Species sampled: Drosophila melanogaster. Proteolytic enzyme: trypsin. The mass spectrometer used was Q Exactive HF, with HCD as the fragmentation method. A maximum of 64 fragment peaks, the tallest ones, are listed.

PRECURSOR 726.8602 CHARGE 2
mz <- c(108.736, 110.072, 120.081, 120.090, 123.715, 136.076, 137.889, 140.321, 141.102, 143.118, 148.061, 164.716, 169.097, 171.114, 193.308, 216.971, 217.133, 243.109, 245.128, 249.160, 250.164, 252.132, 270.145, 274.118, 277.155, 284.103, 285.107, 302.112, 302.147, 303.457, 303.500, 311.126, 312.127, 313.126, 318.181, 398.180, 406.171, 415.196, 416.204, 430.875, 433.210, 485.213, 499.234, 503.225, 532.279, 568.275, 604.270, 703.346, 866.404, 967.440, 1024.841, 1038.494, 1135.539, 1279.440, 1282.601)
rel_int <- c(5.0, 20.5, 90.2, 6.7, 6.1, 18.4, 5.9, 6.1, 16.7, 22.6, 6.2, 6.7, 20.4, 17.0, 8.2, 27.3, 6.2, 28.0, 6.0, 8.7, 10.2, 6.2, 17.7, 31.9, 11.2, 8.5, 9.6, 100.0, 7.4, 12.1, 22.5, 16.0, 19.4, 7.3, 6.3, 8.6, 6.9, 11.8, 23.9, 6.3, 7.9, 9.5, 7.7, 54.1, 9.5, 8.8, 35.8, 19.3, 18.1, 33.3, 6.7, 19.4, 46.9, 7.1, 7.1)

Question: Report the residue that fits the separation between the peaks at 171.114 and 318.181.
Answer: With a residue mass of 147.068, phenylalanine (F) matches the gap of 147.067.

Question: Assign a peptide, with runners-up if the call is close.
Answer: GIFPATYVTPYHS
P(correct): 99%

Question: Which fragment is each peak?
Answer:
110.07	imm H
120.08	imm F
136.08	imm Y
141.10	internal PA-28
143.12	a2
169.10	internal PA
171.11	b2
217.13	internal FP-28
243.11	y2
245.13	internal FP
270.15	internal PAT
318.18	b3
398.18	internal PYH
406.17	y3
433.21	internal PATY
485.21	y4-18
503.23	y4
532.28	internal PATYV
568.28	y10^2+
604.27	y5
703.35	y6
866.40	y7
967.44	y8
1038.49	y9
1135.54	y10
1282.60	y11

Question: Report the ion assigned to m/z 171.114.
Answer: At m/z 171.114: b2, corresponding to the first 2 residues (GI), charge 1+.

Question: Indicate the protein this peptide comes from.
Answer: Growth factor receptor-bound protein 2 (drk, Q08012), residues 199 to 211.

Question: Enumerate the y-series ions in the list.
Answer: y2, y3, y4, y5, y6, y7, y8, y9, y10 and y11.

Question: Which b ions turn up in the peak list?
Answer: b2 and b3.